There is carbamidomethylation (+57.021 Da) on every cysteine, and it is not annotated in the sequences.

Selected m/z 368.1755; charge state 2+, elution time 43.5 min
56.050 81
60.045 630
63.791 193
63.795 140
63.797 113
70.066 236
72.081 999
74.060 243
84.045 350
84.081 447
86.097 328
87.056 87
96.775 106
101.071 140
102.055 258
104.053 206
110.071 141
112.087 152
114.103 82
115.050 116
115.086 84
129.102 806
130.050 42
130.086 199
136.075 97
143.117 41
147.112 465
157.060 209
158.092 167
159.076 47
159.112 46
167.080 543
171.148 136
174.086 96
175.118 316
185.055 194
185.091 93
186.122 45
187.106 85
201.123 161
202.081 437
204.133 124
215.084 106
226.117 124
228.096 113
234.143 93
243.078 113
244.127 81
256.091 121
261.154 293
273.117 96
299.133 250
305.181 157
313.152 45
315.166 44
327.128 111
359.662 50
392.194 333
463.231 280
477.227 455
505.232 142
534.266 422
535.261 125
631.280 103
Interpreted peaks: 147.11 = y1, 261.15 = y2, 392.19 = y3, 463.23 = y4, 534.27 = y5, 202.08 = b2, 273.12 = b3, 129.10 = y1-H2O, 130.09 = y1-NH3, 244.13 = y2-NH3, 631.28 = y6-NH3, 185.06 = b2-NH3, 256.09 = b3-NH3, 327.13 = b4-NH3, 60.05 = a1, 174.09 = a2, 359.66 = prec-NH3²⁺, 84.08 = imm K-NH3, 87.06 = imm N, 104.05 = imm M
Likeliest peptide: SNAAMNK (confidence 99%)
PTMs: none
Monoisotopic mass: 734.3381 Da
Cleavages seen: 5 of 6
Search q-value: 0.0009

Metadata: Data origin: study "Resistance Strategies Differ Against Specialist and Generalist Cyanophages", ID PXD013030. Recorded for this sample: organism: Synechococcus; treatment: cyanophage infection. Digestion enzyme: trypsin. MS instrument: Q Exactive | fragmentation: HCD.